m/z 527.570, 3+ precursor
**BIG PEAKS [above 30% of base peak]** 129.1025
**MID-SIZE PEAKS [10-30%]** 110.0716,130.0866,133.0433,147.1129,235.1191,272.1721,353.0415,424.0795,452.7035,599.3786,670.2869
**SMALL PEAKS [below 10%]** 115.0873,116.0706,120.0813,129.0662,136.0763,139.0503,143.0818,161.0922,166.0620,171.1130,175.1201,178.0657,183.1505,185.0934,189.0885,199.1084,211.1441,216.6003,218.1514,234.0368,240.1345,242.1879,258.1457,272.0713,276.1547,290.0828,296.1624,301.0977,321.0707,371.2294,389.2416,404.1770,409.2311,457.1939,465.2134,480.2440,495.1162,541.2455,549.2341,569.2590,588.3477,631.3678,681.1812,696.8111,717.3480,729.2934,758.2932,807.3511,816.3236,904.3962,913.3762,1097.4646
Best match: STPPTPSPSC(+57.02)C(+57.02)HPR - near certain, 99%
Mods: carbamidomethylation on C10 and carbamidomethylation on C11
Chemical formula: C64H101N21O22S2
Calculated monoisotopic mass: 1579.6871 Da
Backbone bonds with an ion: 9 of 13
Organism: Homo sapiens
Measured neutral mass: 1579.688 Da
Specificity: one end was not made by the enzyme
Order not shown by the fragments: S1-T2, P3-T5, P6-S7
Fragment annotation: 175.1201 (y1), 272.1721 (y2), 409.2311 (y3), 569.2590 (y4), 729.2934 (y5), 816.3236 (y6), 913.3762 (y7), 457.1939 (y7++), 1097.4646 (y9), 549.2341 (y9++), 696.8111 (y12++), 189.0885 (b2), 161.0922 (a2), 258.1457 (a3), 110.0716 (imm. H), 133.0433 (imm. C(cam))

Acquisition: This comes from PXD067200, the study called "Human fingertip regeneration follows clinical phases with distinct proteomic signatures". The material is from Homo sapiens. The protease used was trypsin. The instrument in this experiment was Q Exactive HF.